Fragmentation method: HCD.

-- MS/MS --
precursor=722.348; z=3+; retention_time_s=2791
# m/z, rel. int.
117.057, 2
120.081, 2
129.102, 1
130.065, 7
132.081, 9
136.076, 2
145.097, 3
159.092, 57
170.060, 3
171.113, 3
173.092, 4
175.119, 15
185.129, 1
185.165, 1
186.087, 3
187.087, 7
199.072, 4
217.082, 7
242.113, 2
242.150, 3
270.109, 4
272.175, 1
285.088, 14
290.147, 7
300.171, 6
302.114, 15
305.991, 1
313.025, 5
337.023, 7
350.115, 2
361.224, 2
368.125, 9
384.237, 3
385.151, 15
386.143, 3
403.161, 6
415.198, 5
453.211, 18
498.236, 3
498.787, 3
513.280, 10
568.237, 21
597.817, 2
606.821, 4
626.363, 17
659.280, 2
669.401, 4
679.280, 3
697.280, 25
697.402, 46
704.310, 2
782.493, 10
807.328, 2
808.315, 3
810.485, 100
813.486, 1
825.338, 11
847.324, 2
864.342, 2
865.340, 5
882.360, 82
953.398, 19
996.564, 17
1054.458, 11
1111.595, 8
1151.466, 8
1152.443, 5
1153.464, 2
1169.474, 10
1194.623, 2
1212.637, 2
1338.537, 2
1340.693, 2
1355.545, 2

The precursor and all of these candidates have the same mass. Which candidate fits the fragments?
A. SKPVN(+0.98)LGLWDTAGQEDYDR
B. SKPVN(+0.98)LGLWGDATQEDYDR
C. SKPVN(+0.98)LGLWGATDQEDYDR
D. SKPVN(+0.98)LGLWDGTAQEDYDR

A

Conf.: 0.99
Peak identities: y1 175.119, y2 290.147, y3 453.211, y4 568.237, y5 697.280, y6 825.338, y7 882.360, y8 953.398, y9 1054.458, y10 1169.474, y11 1355.545, b7 697.402, b8 810.485, b9 996.564, b9++ 498.787, b10 1111.595, b11 1212.637, b11++ 606.821, b13 1340.693, y5-H2O 679.280, y6-H2O 807.328, y6-NH3 808.315, y7-H2O 864.342, y7-NH3 865.340, y10-H2O 1151.466, y10-NH3 1152.443, y11-NH3 1338.537, b11-H2O 1194.623, b11-H2O++ 597.817, a7 669.401, int(TA-CO) 145.097, int(LG) 171.113, int(TA) 173.092, int(GQ) 186.087, int(DT-H2O) 199.072, int(DT) 217.082, int(LW-CO) 272.175, int(LW) 300.171, int(WD) 302.114, int(WDT-H2O) 385.151, int(WDT) 403.161, int(LWD) 415.198, Y immonium 136.076, W immonium 159.092